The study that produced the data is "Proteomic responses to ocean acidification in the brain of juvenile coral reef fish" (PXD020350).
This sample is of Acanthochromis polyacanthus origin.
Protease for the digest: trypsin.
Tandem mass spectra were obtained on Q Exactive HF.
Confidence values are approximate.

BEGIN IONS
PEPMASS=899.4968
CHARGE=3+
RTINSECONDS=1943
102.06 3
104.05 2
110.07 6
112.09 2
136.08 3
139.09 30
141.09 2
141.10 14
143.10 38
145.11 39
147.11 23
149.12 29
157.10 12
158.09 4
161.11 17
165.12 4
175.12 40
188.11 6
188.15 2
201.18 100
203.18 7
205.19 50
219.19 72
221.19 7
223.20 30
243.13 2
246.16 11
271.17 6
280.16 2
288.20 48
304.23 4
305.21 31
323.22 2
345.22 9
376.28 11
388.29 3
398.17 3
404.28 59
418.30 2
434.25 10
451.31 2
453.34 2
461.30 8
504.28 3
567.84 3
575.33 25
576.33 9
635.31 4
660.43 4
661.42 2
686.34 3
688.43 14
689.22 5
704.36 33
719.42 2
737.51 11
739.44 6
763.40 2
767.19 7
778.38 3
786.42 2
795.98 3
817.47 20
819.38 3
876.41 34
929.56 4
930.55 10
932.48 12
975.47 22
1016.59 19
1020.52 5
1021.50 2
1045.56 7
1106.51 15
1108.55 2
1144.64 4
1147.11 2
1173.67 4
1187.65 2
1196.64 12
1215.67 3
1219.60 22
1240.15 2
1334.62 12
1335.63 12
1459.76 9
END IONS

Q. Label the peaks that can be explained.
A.
| m/z | ion |
|---|---|
| 102.06 | immonium E |
| 104.05 | immonium M |
| 112.09 | immonium R-NH3 |
| 158.09 | y1-NH3 |
| 175.12 | y1 |
| 271.17 | y2-NH3 |
| 288.20 | y2 |
| 305.21 | cleaved tag |
| 376.28 | a1 |
| 404.28 | b1 |
| 461.30 | b2 |
| 504.28 | y4 |
| 660.43 | a4 |
| 686.34 | y6-H2O |
| 688.43 | b4 |
| 704.36 | y6 |
| 739.44 | b8^2 |
| 795.98 | b9^2 |
| 817.47 | b5 |
| 819.38 | y7 |
| 876.41 | y8 |
| 930.55 | b6 |
| 975.47 | y9 |
| 1106.51 | y10 |
| 1147.11 | y18^2 |
| 1196.64 | b17-NH3^2 |
| 1219.60 | y11 |
| 1334.62 | y12 |
| 1335.63 | y12 M+1 |

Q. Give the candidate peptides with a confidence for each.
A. (itraq8)-VGNIEIK(itraq8)DLMVGDEASELR - very strong, 99%